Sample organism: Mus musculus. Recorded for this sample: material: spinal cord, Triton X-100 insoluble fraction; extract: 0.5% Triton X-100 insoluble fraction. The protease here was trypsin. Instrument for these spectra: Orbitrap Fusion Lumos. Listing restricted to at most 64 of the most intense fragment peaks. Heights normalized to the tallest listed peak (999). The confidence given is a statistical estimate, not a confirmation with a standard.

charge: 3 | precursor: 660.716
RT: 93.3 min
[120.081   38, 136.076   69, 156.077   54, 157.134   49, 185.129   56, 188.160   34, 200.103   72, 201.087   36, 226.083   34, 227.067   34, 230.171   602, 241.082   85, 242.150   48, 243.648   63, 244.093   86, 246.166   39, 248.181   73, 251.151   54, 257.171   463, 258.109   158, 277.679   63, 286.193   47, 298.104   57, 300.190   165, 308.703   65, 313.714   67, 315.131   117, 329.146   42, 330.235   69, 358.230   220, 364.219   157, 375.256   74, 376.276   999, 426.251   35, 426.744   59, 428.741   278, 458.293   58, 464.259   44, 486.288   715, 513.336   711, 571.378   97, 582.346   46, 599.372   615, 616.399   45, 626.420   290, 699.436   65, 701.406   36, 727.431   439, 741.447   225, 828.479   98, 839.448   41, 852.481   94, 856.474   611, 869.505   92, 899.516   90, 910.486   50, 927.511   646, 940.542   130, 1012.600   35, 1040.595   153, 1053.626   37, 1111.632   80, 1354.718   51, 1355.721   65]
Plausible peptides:
#1 [+229.1629]-QQLQEALAQDLHK[+229.1629]	secure, 99%
Modifications: a TMT 6/10/11-plex tag on the N-terminus and a TMT 6/10/11-plex tag on K13 | Formula: C81[13C]8H148N22[15N]2O26 | Matched intensity: 85% | Protein match: Aldehyde dehydrogenase family 3 member B1 (Aldh3b1, Q80VQ0) | Measured neutral mass: 1979.126 Da
Annotated peaks: int AL-CO 157.134, int AL 185.129, int AQ 200.103, int EA 201.087, whole tag 230.171, int QL 242.150, int QD 244.093, int LH 251.151, y2²⁺ 257.171, int QE 258.109, y3²⁺ 313.714, int AQD 315.131, int QEA 329.146, a1 330.235, b1 358.230, y1 376.276, y5-H2O²⁺ 426.251, y5-NH3²⁺ 426.744, a2 458.293, b2 486.288, y2 513.336, a3 571.378, b3-NH3 582.346, b3 599.372, y3 626.420, a4 699.436, b4 727.431, y4 741.447, a5 828.479, b5-NH3 839.448, y5-NH3 852.481, b5 856.474, y5 869.505, a6 899.516, b6-NH3 910.486, b6 927.511, y6 940.542, a7 1012.600, b7 1040.595, y7 1053.626, b8 1111.632, b10 1354.718, b10 iso1 1355.721